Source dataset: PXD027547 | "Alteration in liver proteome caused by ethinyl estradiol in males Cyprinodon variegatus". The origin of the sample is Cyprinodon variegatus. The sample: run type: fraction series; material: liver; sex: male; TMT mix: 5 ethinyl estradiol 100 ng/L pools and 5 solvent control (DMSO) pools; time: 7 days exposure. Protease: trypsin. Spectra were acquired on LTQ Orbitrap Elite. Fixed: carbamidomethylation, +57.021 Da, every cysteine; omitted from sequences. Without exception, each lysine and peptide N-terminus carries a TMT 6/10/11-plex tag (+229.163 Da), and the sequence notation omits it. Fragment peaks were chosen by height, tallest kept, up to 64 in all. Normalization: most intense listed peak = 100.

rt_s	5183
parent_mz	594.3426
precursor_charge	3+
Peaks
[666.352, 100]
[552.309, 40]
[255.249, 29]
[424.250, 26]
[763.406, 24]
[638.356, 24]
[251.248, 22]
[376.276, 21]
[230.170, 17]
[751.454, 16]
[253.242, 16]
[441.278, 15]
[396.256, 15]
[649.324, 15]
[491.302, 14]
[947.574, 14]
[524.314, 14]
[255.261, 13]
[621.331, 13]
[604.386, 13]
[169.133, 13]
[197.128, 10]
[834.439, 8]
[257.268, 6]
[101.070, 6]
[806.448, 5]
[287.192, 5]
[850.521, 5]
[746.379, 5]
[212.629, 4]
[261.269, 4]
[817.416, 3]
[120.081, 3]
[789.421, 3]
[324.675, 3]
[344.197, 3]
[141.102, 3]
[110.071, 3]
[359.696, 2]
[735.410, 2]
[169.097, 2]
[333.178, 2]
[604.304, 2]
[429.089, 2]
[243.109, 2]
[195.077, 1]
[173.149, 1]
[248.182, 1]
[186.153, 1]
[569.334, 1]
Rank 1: GHQNPAPVFLDK (confidence 0.99)
Molecular formula: C76[13C]8H131N19[15N]2O21
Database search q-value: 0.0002
Source protein: ferroxidase (A0A3Q2CWC1)
Location: 761-772
Taxon: Cyprinodon variegatus
Observed mass: 1780.006 Da
Explained peaks: y_1 376.276; y_2 491.302; y_3 604.386; y_4 751.454; y_5 850.521; y_6 947.574; b_1 287.192; b_2 424.250; b_2++ 212.629; b_3 552.309; b_4 666.352; b_5 763.406; b_6 834.439; b_4-NH3 649.324; b_4-H2O++ 324.675; b_5-NH3 746.379; b_6-NH3 817.416; a_2 396.256; a_3 524.314; a_4 638.356; a_5 735.410; a_6 806.448; int PA-CO 141.102; int PA 169.097; int PV-CO 169.133; int PV 197.128; int QN 243.109; int PVF 344.197; imm. Q 101.070; imm. H 110.071; imm. F 120.081; whole tag 230.170